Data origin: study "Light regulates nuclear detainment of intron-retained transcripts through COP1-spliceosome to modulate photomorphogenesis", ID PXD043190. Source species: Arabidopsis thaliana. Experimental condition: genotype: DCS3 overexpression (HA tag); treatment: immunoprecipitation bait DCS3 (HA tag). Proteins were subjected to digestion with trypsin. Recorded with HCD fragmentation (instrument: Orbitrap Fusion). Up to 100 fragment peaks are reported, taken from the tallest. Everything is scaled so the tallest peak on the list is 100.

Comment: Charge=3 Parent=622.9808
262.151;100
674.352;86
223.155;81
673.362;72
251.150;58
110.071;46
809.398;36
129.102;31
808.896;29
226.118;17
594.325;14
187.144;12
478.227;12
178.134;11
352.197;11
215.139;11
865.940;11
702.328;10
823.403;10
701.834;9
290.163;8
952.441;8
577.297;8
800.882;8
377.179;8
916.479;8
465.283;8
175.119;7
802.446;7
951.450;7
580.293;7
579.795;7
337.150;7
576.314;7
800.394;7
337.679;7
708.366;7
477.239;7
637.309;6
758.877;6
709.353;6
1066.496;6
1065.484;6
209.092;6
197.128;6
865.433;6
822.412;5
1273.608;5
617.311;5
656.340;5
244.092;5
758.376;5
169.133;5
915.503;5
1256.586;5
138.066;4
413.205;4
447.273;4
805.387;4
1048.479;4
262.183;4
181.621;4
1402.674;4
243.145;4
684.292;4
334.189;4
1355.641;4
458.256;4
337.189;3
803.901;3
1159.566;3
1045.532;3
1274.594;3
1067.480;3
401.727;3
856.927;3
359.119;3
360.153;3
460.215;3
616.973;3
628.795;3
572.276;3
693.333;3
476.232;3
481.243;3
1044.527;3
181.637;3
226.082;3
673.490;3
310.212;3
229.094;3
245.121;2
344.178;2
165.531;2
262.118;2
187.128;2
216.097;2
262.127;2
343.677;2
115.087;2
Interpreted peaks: 110.071 immonium H | 169.133 internal-PV-CO | 175.119 y1 | 187.144 internal-IT-CO | 197.128 internal-PV | 215.139 internal-IT | 216.097 internal-EN-CO | 223.155 a2 | 226.082 internal-EN-H2O | 229.094 internal-NN | 243.145 internal-NK | 244.092 internal-EN | 245.121 y2-NH3 | 251.150 b2 | 262.151 y2 | 334.189 b3-H2O | 337.679 y6^2+ | 352.197 b3 | 360.153 y3-NH3 | 377.179 y3 | 401.727 y7^2+ | 413.205 internal-PVTN(deam) | 447.273 b4-H2O | 460.215 y4-H2O | 465.283 b4 | 476.232 b8^2+ | 478.227 y4 | 576.314 b5-H2O | 577.297 y5 | 580.293 y10^2+ | 594.325 b5 | 616.973 precursor-H2O^3+ | 617.311 precursor-NH3^3+ | 628.795 y11-NH3^2+ | 637.309 y11^2+ | 656.340 y6-H2O | 674.352 y6 | 701.834 y12^2+ | 708.366 b6 | 758.376 y13^2+ | 758.877 y13^2+ 13C | 800.394 y14-NH3^2+ | 802.446 y7 | 805.387 b7-NH3 | 808.896 y14^2+ | 809.398 y14^2+ 13C | 822.412 b7 | 856.927 y15-NH3^2+ | 865.433 y15^2+ | 865.940 y15^2+ 13C | 916.479 y8 | 951.450 b8 | 1045.532 y9 | 1048.479 b9-NH3 | 1065.484 b9 | 1066.496 b9 13C | 1159.566 y10 | 1256.586 y11-NH3 | 1273.608 y11 | 1402.674 y12
Candidate peptides:
  HITLENNENKPVTN(deam)SR (99%)
Chemical formula: C77H127N25O29 | Share of listed intensity explained: 72% | Cleavages seen: 15 of 15 | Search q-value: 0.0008 | Precursor neutral mass: 1865.921 Da | Order taken from the database: none